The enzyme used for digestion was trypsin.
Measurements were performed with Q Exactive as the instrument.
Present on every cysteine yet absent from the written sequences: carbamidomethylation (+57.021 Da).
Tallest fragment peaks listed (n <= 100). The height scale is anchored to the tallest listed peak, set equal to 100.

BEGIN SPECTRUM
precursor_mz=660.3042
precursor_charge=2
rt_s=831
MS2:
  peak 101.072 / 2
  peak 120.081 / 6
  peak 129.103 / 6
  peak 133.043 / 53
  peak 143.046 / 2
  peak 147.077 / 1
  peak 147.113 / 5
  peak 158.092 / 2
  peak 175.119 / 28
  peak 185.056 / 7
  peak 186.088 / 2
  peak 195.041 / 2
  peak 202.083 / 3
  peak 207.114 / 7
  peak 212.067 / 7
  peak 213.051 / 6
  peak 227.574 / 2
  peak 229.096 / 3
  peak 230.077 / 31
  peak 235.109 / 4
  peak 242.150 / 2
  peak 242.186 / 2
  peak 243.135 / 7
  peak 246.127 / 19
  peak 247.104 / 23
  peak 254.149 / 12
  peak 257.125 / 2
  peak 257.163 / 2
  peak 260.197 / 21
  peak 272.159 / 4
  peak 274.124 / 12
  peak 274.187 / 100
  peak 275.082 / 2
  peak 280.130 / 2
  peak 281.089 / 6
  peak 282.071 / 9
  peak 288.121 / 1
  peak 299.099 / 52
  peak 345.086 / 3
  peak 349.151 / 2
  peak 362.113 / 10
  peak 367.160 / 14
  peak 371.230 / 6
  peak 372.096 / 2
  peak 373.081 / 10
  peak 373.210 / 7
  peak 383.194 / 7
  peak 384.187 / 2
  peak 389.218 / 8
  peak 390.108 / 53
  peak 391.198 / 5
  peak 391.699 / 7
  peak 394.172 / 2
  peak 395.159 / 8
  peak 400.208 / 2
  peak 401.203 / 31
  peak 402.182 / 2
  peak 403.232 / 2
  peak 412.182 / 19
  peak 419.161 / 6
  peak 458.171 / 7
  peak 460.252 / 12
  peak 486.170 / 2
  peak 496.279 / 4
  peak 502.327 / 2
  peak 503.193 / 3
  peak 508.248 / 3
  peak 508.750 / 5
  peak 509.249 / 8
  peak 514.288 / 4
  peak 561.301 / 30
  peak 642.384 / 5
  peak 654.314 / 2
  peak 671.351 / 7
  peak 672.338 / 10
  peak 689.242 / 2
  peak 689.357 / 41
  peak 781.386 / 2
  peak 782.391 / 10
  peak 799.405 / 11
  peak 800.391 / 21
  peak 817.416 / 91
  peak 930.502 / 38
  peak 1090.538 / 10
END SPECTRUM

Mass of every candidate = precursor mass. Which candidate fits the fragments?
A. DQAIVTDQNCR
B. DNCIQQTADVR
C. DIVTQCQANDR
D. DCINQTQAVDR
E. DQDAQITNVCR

B = DNCIQQTADVR. The b and y ion matches total 1 for A, 12 for B, 1 for C, 6 for D and 1 for E.

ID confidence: 0.99
Peak annotations:
101.072	imm Q
133.043	imm C(cam)
158.092	y1-NH3
175.119	y1
202.083	a2
212.067	b2-H2O
213.051	b2-NH3
230.077	b2
242.150	internal-IQ
246.127	internal-CI-CO
257.125	internal-QQ
257.163	y2-NH3
274.124	internal-CI
274.187	y2
275.082	internal-NC
288.121	internal-TAD
362.113	a3
372.096	b3-H2O
373.081	b3-NH3
389.218	y3
390.108	b3
400.208	y7-H2O^2+
402.182	internal-CIQ
460.252	y4
486.170	b4-NH3
503.193	b4
561.301	y5
671.351	y6-H2O
672.338	y6-NH3
689.357	y6
799.405	y7-H2O
800.391	y7-NH3
817.416	y7
930.502	y8
1090.538	y9